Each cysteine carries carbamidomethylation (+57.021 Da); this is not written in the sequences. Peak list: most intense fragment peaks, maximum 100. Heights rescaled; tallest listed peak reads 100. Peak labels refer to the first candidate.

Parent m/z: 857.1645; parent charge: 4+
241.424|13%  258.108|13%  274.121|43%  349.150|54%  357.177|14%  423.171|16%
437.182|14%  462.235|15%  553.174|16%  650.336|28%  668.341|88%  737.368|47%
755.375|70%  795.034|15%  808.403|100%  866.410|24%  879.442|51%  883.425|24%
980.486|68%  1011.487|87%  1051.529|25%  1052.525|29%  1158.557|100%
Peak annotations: 668.341 is y6; 755.375 is y7; 883.425 is y8; 1011.487 is y10; 1158.557 is y11; 349.150 is b3; 462.235 is b4; 737.368 is y7-H2O; 866.410 is y8-NH3; 553.174 is int. NCYD
Sequence: ANYLSQALQAGTVWINCYDVFGAQSPFGGYK [60%]
Probable co-eluting peptide: LCYVALDFEQEM(ox)ATAASSSSLEK [z=3] - 274.121 is b2; 437.182 is b3; 650.336 is y6; 808.403 is y8; 879.442 is y9; 980.486 is y10; 1051.529 is y11

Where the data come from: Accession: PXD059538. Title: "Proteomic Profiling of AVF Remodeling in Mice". Organism(s): Mus musculus. Sample conditions: material: inferior vena cava tissue; time: postoperative day 7. For digestion, trypsin was used. The peptides were measured on Q Exactive HF.